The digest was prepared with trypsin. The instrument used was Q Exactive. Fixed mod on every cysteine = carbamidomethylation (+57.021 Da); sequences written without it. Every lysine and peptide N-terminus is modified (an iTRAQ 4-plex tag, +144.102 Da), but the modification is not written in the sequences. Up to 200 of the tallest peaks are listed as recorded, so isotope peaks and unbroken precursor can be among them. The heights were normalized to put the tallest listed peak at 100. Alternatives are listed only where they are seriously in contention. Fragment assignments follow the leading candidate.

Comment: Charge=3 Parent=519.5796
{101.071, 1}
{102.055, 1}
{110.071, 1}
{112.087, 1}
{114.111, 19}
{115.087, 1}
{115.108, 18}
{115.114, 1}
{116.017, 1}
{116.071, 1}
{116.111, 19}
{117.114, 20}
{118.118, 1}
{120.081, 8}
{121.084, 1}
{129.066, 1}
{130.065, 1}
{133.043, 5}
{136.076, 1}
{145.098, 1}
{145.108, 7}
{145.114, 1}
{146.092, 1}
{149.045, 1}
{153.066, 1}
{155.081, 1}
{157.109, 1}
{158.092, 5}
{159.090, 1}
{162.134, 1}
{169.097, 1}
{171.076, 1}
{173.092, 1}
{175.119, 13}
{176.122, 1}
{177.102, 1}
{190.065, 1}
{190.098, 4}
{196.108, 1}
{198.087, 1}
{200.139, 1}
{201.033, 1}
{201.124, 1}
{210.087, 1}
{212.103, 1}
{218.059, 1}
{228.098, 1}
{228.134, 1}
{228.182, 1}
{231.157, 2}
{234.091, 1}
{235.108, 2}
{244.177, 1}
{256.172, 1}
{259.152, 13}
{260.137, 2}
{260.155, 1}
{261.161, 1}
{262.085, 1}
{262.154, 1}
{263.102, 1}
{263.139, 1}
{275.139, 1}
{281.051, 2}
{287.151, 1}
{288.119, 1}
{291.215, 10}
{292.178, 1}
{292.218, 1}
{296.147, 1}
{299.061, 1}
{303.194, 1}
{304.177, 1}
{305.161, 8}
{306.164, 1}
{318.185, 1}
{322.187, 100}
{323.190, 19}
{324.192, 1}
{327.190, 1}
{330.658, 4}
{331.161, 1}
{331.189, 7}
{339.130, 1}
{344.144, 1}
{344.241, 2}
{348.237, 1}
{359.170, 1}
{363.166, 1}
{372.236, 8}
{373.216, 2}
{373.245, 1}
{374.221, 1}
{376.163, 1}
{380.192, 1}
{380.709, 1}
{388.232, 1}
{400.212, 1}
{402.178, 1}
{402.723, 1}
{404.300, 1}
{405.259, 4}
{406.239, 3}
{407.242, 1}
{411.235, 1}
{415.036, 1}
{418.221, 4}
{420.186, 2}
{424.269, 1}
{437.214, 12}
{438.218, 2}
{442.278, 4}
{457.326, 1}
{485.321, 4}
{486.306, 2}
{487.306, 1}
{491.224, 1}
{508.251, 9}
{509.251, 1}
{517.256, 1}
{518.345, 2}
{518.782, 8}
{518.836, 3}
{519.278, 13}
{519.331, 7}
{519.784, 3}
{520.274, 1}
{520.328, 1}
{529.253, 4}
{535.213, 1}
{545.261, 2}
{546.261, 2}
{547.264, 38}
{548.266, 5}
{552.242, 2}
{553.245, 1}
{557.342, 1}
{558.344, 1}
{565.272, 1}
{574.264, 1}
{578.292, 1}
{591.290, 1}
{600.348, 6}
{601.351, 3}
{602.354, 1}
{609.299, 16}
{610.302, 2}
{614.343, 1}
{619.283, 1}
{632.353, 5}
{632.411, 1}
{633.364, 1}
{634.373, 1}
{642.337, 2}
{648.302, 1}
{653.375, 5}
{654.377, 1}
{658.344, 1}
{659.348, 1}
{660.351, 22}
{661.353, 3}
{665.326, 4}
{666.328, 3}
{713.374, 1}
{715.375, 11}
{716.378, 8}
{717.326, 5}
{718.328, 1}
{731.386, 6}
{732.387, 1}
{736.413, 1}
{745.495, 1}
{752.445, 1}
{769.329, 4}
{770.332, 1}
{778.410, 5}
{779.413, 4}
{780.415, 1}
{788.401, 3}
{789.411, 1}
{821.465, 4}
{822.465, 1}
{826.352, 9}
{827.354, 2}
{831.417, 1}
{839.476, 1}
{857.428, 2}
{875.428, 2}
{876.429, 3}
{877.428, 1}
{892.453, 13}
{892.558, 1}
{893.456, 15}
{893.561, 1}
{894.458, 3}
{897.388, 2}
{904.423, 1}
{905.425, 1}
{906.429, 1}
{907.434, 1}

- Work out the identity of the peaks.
  y1 +R 175.12
y2 +F 322.19
y3 +D 437.21
y4 +A 508.25
y5 +T 609.30
y6 +C 769.33
y7 +G 826.35
y8 +A 897.39
b1 +W 331.19
b2 +S 418.22
b3 +E 547.26
b4 +L 660.35
b5 +A 731.39
b6 +G 788.40
y1-H2O 157.11
y1-NH3 158.09
y2-H2O 304.18
y2-NH3 305.16
y3-NH3 420.19
y4-NH3 491.22
y5-H2O 591.29
y5-H2O^2+ 296.15
y6-H2O^2+ 376.16
b2-H2O 400.21
b3-H2O 529.25
b4-H2O 642.34
b5-H2O 713.37
a1 303.19
a4 632.35
int. AG-CO 101.07
int. AG 129.07
int. TA-CO 145.10
int. TA-H2O 155.08
int. TA 173.09
int. GC-CO 190.07
int. GC 218.06
int. CT-CO 234.09
int. DF-CO 235.11
int. CT 262.09
int. DF 263.10
int. TAD 288.12
int. LAGC 402.18
immonium E 102.06
immonium R-NH3 112.09
immonium F 120.08
immonium C(cam) 133.04
immonium W 159.09
intact tag 145.11
reporter 114.11
reporter 115.11
reporter 115.11
reporter 116.11
reporter 117.11
reporter isotope 118.12
immonium F isotope 121.08
y1 isotope 176.12
y2-NH3 isotope 306.16
y2 isotope 323.19
y2 2nd isotope 324.19
y3 isotope 438.22
y4 isotope 509.25
b3 isotope 548.27
y5 isotope 610.30
b4 isotope 661.35
b5 isotope 732.39
y6 isotope 770.33
b6 isotope 789.41
y7 isotope 827.35

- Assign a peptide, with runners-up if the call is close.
  WSELAGCTADFR
Match confidence: confident

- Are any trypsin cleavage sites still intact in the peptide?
  No missed cleavages.

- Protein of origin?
  Vesicular integral-membrane protein VIP36 (Lman2, Q9DBH5), residues 198 to 209.

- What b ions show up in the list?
  b1, b2, b3, b4, b5 and b6.